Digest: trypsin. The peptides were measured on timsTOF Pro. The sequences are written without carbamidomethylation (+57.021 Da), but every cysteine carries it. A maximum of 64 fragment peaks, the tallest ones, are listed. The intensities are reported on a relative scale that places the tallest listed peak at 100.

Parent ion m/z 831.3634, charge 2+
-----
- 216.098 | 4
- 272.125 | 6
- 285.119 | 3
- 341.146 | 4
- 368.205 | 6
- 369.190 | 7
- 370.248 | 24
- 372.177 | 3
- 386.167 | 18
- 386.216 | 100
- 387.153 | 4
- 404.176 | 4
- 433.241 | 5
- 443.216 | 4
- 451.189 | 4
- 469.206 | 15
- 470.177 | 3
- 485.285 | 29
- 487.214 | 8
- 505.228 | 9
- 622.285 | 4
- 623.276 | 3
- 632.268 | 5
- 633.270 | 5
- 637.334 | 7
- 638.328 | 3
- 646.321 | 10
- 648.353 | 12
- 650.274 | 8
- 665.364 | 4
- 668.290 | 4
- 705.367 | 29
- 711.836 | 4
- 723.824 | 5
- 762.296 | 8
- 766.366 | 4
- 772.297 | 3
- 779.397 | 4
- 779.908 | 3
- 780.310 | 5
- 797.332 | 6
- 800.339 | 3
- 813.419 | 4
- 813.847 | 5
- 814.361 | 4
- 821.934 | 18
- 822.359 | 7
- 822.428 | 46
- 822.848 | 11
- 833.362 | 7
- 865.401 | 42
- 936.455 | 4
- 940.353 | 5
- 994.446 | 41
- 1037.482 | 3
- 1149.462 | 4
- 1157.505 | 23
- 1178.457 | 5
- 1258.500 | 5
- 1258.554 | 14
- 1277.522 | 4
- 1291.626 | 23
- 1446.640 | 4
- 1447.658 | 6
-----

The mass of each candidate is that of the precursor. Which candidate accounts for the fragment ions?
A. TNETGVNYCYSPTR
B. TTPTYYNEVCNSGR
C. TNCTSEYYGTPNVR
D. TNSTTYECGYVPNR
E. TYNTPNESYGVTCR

TNSTTYECGYVPNR, labeled D. Matched fragment ions of the b and y series: 3 for A, 0 for B, 4 for C, 15 for D and 0 for E.

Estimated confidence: firm
Annotation: b2 (216.098), b3-H2O (285.119), y3-H2O (368.205), y3-NH3 (369.190), b4-H2O (386.167), y3 (386.216), b4-NH3 (387.153), b4 (404.176), y4 (485.285), b5-H2O (487.214), b5 (505.228), y5 (648.353), b6-H2O (650.274), b6 (668.290), y6 (705.367), y12^2+ (723.824), b7-NH3 (780.310), b7 (797.332), prec-H2O^2+ (822.359), prec-NH3^2+ (822.848), y7 (865.401), y8 (994.446), y9 (1157.505), b11-H2O (1258.500), y10 (1258.554), y12 (1446.640)